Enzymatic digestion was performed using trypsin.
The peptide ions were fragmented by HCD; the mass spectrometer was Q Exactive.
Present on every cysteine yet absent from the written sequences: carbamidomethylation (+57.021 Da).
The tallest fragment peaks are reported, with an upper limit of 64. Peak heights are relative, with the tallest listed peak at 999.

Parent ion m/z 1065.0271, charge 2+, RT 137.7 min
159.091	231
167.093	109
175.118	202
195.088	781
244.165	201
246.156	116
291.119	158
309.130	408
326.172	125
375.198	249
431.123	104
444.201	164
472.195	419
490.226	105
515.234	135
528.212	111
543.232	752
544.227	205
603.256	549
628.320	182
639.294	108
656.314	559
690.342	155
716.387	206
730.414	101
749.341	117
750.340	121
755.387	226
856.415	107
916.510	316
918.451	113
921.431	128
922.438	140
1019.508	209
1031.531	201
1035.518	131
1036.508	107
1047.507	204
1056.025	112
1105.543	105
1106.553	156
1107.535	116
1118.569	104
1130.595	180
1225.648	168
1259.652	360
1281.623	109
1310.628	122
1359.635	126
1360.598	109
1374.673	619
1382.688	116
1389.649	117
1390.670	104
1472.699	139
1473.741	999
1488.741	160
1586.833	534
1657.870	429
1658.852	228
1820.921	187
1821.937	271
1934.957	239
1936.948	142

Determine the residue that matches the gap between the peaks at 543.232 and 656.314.
That is a gap of 113.082, so it matches leucine or isoleucine (L/I) (residue mass 113.084).

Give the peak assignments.
175.118 y(1), 246.156 y(2), 375.198 y(3), 490.226 y(4), 716.387 y(6), 916.510 y(8), 1031.531 y(9), 1130.595 y(10), 1259.652 y(11), 1374.673 y(12), 1473.741 y(13), 1586.833 y(14), 1657.870 y(15), 1820.921 y(16), 1934.957 y(17), 1036.508 y(18)++, 195.088 b(2), 309.130 b(3), 472.195 b(4), 543.232 b(5), 656.314 b(6), 755.387 b(7), 291.119 b(3)-H2O, 639.294 b(6)-NH3, 1936.948 b(18)-H2O, 167.093 a(2), 444.201 a(4), 515.234 a(5), 628.320 a(6), 1056.025 precursor-H2O++, 1821.937 y(16) iso1

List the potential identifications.
GHNYAIVDEVDSILIDEAR (0.99)

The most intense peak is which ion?
Ion: y(13). m/z: 1473.741. Corresponds to the last 13 residues (VDEVDSILIDEAR), charge 1+.